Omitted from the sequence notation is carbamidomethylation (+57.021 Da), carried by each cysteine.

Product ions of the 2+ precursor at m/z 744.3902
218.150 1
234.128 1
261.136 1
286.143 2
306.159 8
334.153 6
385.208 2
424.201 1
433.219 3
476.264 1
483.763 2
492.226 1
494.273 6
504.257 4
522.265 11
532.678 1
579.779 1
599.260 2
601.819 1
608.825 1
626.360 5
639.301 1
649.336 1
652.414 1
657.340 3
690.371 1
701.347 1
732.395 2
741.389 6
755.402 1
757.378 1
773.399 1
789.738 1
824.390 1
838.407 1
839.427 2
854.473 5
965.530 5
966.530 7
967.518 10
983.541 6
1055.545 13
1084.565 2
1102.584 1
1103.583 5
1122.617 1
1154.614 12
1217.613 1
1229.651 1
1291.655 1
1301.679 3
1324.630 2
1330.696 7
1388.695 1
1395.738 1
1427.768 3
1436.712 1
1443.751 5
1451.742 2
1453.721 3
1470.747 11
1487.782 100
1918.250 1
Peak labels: 218.150 -> y2+ +AK, 626.360 -> y6+, 741.389 -> y7+ +D, 854.473 -> y8+ +I, 1055.545 -> y10+ +SN, 1154.614 -> y11+ +V, 1301.679 -> y12+ +F, 334.153 -> b2+ +WF, 433.219 -> b3+ +V, 1324.630 -> b12-NH3+, 306.159 -> a2+
Interpretation: WFVSNIDGTHIAK
How sure: 99%
Modifications: none
Intensity explained: 21%
Bonds covered: 7 of 12
Peptide ends: one end was not made by the enzyme
Residues whose order the peaks leave open: S4-N5, G8-I11, A12-K13

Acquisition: The sample originates from Mus musculus. Proteins were cut into peptides with trypsin. Instrument = timsTOF Pro. The peak lists were processed by MaxQuant, which moves fragments of known charge to their 1+ m/z.